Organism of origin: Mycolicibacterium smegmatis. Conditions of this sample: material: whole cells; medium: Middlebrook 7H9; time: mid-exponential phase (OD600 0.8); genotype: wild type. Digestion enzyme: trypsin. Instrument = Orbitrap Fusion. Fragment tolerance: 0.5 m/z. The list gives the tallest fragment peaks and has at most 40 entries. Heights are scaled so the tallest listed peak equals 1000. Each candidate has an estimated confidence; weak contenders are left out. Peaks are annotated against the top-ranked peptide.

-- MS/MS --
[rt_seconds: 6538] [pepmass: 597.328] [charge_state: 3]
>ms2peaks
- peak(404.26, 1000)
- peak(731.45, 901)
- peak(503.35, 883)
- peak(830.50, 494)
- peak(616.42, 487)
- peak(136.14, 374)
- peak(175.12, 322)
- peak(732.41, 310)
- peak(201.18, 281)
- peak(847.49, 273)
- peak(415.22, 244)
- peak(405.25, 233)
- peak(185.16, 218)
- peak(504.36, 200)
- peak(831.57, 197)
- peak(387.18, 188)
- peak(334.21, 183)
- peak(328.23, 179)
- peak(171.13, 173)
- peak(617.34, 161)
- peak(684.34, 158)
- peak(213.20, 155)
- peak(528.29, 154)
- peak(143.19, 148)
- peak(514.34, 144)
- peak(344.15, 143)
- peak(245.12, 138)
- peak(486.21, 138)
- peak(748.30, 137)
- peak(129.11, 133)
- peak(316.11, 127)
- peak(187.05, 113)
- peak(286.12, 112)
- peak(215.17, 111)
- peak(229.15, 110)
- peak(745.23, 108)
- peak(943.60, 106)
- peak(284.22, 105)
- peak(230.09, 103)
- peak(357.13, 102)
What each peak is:
* 136.14 = Imm-Y
* 143.19 = a2
* 171.13 = b2
* 175.12 = y1
* 286.12 = b3
* 387.18 = a4 or y4-NH3
* 404.26 = y4
* 405.25 = y4+i
* 415.22 = b4
* 486.21 = y5-NH3 or a5
* 503.35 = y5
* 504.36 = y5+i
* 514.34 = b5
* 616.42 = y6
* 617.34 = y6+i
* 684.34 = b7
* 731.45 = y7
* 732.41 = y7+i
* 830.50 = y8
* 831.57 = y8+i
* 847.49 = b8
* 943.60 = y9
Best hit: VADEVLGYIVDIVGATR
Chance of being right: 99%
Modified residues: none
Theoretical neutral mass: 1788.9622 Da
Backbone bonds with an ion: 12 of 16
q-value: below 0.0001
Precursor neutral mass: 1788.962 Da
Residues the ladder does not order: V1-A2, L6-G7, G14-T16